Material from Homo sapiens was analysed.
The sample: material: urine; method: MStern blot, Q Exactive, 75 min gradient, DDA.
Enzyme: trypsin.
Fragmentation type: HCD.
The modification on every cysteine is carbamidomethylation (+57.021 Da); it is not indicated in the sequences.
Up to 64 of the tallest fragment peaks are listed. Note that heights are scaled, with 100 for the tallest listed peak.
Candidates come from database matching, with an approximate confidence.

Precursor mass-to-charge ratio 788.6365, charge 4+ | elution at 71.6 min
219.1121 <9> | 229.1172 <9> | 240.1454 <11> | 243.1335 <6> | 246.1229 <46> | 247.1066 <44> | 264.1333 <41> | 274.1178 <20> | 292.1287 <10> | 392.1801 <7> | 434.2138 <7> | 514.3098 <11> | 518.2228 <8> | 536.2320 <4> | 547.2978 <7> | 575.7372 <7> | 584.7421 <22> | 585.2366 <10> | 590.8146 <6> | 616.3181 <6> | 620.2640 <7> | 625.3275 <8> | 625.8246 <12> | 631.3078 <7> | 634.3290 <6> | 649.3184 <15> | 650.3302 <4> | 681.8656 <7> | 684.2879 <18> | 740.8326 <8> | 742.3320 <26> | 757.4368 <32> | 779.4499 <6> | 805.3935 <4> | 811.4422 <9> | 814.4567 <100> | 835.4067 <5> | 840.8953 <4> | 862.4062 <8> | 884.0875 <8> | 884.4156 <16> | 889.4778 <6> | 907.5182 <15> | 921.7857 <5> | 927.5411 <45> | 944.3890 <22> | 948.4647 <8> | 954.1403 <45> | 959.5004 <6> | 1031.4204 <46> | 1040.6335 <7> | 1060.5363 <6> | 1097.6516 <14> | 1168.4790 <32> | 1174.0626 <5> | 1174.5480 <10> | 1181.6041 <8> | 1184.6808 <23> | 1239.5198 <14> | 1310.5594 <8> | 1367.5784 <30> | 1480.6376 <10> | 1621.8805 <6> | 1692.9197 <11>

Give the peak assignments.
742.3320 y5, 944.3890 y7 +SD, 1031.4204 y8 +S, 1168.4790 y9 +H, 584.7421 y9++, 1239.5198 y10 +A, 620.2640 y10++, 1310.5594 y11 +A, 1367.5784 y12 +G, 684.2879 y12++, 1480.6376 y13 +L, 740.8326 y13++, 840.8953 y15++ +SL, 884.4156 y16++ +S, 1174.0626 y21++, 884.0875 y23+++ +FR, 921.7857 y24+++ +L, 954.1403 y25+++ +P, 292.1287 b2 +QY, 575.7372 y9-H2O++, 274.1178 b2-H2O, 1181.6041 b10-NH3, 590.8146 b10-H2O++, 264.1333 a2, 514.3098 int(PLFR)

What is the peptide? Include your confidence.
QYPLFRPPAQWSSLLGAAHSSDYSMWR, probability 0.99

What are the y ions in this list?
y5, y7, y8, y9, y10, y11, y12, y13, y15, y16, y21, y23, y24 and y25.

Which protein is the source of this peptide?
Spondin-2 (SPON2, Q9BUD6), residues 59 to 85.

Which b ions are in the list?
b2.

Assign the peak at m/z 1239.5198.
m/z: 1239.5198 | Ion: y10 | Description: the last 10 residues (AHSSDYSMWR), charge 1+